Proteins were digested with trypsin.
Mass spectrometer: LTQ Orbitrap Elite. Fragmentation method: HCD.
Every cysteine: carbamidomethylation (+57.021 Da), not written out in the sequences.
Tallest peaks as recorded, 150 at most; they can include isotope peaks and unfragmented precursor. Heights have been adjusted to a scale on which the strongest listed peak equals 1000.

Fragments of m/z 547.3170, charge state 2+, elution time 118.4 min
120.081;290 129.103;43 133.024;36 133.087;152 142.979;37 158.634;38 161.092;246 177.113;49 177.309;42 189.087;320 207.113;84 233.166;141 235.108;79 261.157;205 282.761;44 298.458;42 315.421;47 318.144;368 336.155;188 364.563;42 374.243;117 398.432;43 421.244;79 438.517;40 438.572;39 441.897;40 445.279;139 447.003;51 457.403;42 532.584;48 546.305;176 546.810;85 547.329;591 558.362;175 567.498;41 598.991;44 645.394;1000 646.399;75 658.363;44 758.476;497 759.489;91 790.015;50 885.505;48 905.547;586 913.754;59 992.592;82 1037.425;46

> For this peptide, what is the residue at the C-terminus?
Lysine (K).

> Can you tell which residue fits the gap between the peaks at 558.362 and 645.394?
The spacing of 87.032 matches serine (S), whose residue mass is 87.032.

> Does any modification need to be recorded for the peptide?
Nope.

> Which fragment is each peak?
261.157 is y2 +NK, 374.243 is y3 +L, 445.279 is y4 +A, 558.362 is y5 +L, 645.394 is y6 +S, 758.476 is y7 +L, 905.547 is y8 +F, 992.592 is y9 +S, 189.087 is b2 +TS, 336.155 is b3 +F, 129.103 is y1-H2O, 318.144 is b3-H2O, 161.092 is a2, 207.113 is internal SF-CO, 235.108 is internal SF, 120.081 is imm(F), 646.399 is y6 13C

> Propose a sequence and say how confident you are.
{"TSFLSLALNK": "99%"}

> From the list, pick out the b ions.
b2 and b3.

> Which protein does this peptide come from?
Lon protease homolog, mitochondrial (PIM1, P36775), residues 1022 to 1031.

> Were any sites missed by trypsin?
Count: 0.